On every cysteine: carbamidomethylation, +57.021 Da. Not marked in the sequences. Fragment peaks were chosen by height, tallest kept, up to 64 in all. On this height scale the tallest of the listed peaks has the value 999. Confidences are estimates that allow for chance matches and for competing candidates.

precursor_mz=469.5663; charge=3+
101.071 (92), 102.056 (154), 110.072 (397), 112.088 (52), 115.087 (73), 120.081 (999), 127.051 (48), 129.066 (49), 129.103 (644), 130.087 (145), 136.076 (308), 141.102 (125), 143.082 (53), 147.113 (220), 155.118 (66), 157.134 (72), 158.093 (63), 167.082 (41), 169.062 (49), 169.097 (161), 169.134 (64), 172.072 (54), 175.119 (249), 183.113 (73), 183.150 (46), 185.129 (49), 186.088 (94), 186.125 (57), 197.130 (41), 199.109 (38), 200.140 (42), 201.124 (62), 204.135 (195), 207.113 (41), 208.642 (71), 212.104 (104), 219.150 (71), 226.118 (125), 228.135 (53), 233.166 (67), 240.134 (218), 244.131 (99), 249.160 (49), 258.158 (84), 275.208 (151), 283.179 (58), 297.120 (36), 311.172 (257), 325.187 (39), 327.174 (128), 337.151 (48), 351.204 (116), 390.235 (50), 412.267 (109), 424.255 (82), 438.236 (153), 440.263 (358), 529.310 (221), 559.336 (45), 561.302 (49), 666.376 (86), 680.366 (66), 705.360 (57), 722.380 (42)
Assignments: immonium R-NH3 112.09 | immonium F 120.08 | y1-H2O 129.10 | y1-NH3 130.09 | y1 147.11 | y2-H2O 186.13 | y2 204.14 | b2 258.16 | y3 351.20 | y4 438.24 | b4-H3PO4 440.26 | y7-NH3 705.36 | y7 722.38
Sequence: RTS[+79.9663]LFGNLSFGK (0.90); alternatively RT[+79.9663]SLFGNLSFGK (0.05)
Modifications: phosphorylation on S3; Calculated monoisotopic mass: 1405.6755 Da; Mass error: +1.1 ppm; Neutral mass: 1405.677 Da; Stretches of unproven order: R1-T2, S3-F5, G6-L8

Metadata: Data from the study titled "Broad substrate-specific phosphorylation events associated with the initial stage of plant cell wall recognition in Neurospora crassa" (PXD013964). The origin of the sample is Neurospora crassa. Experimental condition: strain: FGSC 2489; genotype: wild type; medium: Vogel's salts, pre-grown on 2% sucrose; treatment: no carbon; time: 1 hour; extract: IMAC phosphopeptide enrichment. Acquisition was done on Q Exactive.